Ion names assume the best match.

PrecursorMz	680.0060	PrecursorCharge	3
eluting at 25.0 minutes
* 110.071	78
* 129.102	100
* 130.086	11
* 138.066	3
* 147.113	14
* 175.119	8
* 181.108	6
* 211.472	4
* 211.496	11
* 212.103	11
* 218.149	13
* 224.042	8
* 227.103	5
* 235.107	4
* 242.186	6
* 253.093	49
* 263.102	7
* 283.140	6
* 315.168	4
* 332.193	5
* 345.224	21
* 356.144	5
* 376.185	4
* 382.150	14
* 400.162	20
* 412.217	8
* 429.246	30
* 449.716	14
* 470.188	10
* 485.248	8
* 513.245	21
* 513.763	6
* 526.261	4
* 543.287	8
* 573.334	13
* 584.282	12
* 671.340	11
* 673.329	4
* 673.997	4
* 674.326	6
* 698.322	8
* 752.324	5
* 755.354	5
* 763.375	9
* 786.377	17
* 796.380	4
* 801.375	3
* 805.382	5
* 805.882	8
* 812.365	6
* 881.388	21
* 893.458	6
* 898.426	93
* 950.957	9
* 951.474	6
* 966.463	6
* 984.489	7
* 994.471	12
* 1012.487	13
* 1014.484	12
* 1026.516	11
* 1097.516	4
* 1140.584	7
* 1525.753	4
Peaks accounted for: immonium H = 110.071, y1-H2O+ = 129.102, y1-NH3+ = 130.086, y1+ = 147.113, internal-NP = 212.103, y2+ = 218.149, internal-PE = 227.103, internal-DF-CO = 235.107, internal-LK = 242.186, b2+ = 253.093, internal-DF = 263.102, internal-PNA = 283.140, y3-NH3+ = 315.168, y3+ = 332.193, internal-PEE = 356.144, internal-DFI = 376.185, b3-H2O+ = 382.150, b3+ = 400.162, y4-NH3+ = 412.217, y4+ = 429.246, y8++ = 449.716, internal-PEEN = 470.188, a4+ = 485.248, b4+ = 513.245, y9++ = 513.763, y5-NH3+ = 526.261, y5+ = 543.287, b5+ = 584.282, precursor-H2O+++ = 673.997, precursor-NH3+++ = 674.326, b6+ = 698.322, b7+ = 755.354, y15++ = 763.375, b15-H2O++ = 796.380, y7+ = 801.375, b15++ = 805.382, b15++ 13C = 805.882, b8+ = 812.365, b9-H2O+ = 881.388, y17++ = 893.458, y8+ = 898.426, y18++ = 950.957, a10+ = 984.489, b10-H2O+ = 994.471, b10+ = 1012.487, y9+ = 1026.516, b11+ = 1140.584, y15+ = 1525.753
Match: HDFIANGGSLKPEENPNAK
Confidence: 0.99
Modified residues: none
Chemical formula: C88H136N26O30
Precursor mass error: +2.3 ppm
Intensity explained: 84%
Cleavages seen: 16 of 18
Measured neutral mass: 2036.996 Da

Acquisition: Peptides were generated by digestion with trypsin. The experiment used Q Exactive HF as its mass spectrometer.